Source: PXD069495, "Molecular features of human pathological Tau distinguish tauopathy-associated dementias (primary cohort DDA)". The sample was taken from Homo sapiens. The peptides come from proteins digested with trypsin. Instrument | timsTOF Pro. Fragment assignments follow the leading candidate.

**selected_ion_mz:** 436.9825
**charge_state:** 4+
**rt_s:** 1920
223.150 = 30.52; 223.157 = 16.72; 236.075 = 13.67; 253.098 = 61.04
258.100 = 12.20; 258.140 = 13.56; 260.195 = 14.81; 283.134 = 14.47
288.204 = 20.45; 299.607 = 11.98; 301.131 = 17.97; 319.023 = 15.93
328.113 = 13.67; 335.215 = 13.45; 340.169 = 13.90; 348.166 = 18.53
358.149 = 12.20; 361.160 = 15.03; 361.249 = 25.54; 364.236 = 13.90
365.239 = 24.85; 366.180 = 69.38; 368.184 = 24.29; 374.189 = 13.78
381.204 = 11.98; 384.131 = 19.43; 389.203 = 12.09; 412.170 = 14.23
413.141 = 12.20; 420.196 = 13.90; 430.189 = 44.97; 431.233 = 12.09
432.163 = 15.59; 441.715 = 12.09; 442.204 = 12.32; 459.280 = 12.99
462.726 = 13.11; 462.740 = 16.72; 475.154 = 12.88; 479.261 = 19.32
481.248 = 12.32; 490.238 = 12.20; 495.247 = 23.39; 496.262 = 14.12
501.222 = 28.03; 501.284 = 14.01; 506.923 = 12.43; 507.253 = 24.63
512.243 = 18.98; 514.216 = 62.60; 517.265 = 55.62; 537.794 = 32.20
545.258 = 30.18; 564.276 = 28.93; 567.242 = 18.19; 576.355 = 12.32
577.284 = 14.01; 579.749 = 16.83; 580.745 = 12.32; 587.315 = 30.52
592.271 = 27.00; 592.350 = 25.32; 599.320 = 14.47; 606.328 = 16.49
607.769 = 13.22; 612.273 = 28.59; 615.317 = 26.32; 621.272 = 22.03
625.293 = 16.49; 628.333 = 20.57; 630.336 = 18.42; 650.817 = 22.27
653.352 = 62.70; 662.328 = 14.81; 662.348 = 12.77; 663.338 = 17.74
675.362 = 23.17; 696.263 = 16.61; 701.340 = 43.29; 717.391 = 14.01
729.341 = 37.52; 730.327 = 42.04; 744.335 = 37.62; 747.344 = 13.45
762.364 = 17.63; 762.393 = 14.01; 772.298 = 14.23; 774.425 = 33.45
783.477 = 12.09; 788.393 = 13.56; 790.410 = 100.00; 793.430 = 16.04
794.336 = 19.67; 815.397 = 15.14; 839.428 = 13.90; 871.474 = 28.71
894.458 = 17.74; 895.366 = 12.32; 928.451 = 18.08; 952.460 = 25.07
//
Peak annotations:
260.195 y2 +LK
361.249 y3 +T
653.352 y5 +YE
790.410 y6 +H
577.284 y9^2+ +PEH
506.923 y12^3+ +HDL
364.236 b3 +LIH
479.261 b4 +D
592.350 b5 +L
Sequence: LIHDLPEHHYETLK
Match confidence: probable
Chemical formula: C80H121N21O23 | Monoisotopic mass: 1743.8944 Da | Precursor mass error: +3.7 ppm | Explained intensity: 13% | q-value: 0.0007 | Residues the ladder does not order: P6-H8, Y10-E11, L13-K14